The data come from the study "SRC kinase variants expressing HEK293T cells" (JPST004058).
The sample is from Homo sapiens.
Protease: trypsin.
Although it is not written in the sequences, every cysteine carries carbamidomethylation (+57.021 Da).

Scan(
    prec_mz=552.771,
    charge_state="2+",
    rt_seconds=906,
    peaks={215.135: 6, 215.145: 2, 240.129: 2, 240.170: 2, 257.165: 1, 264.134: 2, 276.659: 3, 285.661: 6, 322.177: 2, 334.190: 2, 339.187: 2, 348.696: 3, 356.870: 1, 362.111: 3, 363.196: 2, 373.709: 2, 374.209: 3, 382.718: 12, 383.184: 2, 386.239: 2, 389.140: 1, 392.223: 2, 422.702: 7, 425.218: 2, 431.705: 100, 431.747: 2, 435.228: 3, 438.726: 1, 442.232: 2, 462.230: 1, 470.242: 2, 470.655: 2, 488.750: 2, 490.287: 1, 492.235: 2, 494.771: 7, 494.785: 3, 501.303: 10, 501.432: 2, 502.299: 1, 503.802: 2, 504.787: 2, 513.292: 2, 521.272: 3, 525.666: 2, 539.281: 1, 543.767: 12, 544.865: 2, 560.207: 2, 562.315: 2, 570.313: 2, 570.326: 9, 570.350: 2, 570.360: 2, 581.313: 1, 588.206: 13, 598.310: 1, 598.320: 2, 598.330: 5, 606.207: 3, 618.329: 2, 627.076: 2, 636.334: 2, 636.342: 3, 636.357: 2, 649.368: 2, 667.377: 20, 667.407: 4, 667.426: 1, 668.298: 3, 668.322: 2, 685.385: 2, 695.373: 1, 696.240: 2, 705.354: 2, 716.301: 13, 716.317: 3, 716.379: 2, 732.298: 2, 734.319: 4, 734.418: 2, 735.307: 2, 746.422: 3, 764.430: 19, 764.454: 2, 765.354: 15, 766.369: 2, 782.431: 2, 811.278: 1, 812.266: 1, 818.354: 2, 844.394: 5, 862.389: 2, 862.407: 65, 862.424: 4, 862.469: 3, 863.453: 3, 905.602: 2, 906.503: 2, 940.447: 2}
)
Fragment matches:
y4+ 501.303
y5+ 668.298
y6+ 765.354
y6++ 383.184
y7+ 862.407
y7++ 431.705
y3-H2O+ 386.239
y5-H3PO4+ 570.326
y5-H3PO4++ 285.661
y6-H3PO4+ 667.377
y6-H3PO4++ 334.190
y7-H3PO4+ 764.430
y7-H2O+ 844.394
y7-H3PO4++ 382.718
y7-H2O++ 422.702
b3-H2O+ 322.177
a2+ 215.135
precursor-H2O++ 543.767
int. PPS[Phospho] 362.111
int. PPS[Phospho]PE 588.206
int. PPS[Phospho]PEK 716.301
First choice: ELPPS[Phospho]PEKK
Chance of being right: 99%
Other possibilities: none
Chemical formula: C46H78N11O18P; Monoisotopic mass: 1103.5264 Da; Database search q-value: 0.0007; Residues whose order the peaks leave open: E1-L2, P6-K9